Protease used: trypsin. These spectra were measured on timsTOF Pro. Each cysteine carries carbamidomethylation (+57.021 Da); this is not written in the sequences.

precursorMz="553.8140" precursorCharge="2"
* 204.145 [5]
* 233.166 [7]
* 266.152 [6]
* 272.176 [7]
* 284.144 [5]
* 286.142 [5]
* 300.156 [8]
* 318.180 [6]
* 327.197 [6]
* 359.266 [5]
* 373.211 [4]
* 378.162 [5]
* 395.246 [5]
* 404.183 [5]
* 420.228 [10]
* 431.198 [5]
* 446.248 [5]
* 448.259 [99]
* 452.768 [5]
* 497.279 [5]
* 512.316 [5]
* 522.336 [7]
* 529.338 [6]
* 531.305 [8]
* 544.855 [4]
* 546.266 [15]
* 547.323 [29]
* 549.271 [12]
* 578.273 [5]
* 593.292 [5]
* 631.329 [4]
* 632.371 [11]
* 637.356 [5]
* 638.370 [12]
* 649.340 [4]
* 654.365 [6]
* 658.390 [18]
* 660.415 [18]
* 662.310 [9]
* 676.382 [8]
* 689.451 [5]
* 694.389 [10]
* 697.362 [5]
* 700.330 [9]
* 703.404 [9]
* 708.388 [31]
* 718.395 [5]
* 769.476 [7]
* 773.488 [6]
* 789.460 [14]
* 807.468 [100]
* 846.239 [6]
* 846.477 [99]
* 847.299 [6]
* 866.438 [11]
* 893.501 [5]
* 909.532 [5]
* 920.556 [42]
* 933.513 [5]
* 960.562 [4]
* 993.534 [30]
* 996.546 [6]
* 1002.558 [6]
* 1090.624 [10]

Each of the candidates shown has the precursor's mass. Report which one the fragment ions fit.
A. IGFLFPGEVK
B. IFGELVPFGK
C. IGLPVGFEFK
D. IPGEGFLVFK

Answer: B
Matched b and y ions: 4 for A, 8 for B, 2 for C and 2 for D.

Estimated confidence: confident, 99%
Assigned peaks: a2 (233.17); internal-GEL (300.16); b3 (318.18); y4 (448.26); y9^2 (497.28); y5 (547.32); y6 (660.42); y7 (789.46); y8 (846.48); y9 (993.53)
Likely also present: WLVADYVLK [z=2] - y3 (359.27); y4 (522.34); y5 (637.36); y7 (807.47); y8 (920.56)